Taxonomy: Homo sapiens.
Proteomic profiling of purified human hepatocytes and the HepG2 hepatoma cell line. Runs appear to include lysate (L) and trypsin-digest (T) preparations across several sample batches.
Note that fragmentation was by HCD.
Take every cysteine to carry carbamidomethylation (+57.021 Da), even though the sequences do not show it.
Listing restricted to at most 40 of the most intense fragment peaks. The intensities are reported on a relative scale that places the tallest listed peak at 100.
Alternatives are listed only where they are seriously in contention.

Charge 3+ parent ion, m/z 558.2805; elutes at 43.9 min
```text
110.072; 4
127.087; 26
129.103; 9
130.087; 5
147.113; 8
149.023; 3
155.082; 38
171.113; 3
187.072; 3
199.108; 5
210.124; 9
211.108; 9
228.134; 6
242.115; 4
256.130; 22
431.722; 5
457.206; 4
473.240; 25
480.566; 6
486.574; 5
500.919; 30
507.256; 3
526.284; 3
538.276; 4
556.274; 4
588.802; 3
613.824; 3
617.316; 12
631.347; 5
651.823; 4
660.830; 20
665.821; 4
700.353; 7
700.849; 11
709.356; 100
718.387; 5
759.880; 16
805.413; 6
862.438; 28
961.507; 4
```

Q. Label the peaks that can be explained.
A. 147.113 -> y1, 631.347 -> y6, 718.387 -> y7, 805.413 -> y8, 862.438 -> y9, 431.722 -> y9²⁺, 961.507 -> y10, 538.276 -> y11²⁺, 588.802 -> y12²⁺, 617.316 -> y13²⁺, 660.830 -> y14²⁺, 709.356 -> y15²⁺, 473.240 -> y15³⁺, 759.880 -> y16²⁺, 155.082 -> b2, 256.130 -> b3, 129.103 -> y1-H2O, 130.087 -> y1-NH3, 651.823 -> y14-H2O²⁺, 700.353 -> y15-H2O²⁺, 700.849 -> y15-NH3²⁺, 127.087 -> a2, 228.134 -> a3, 171.113 -> internal PT-CO, 199.108 -> internal PT, 242.115 -> internal PSG, 457.206 -> internal PSGTN, 556.274 -> internal PSGTNV

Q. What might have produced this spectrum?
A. GPTPSGTNVGSSGRSPSK
Est. probability: 99%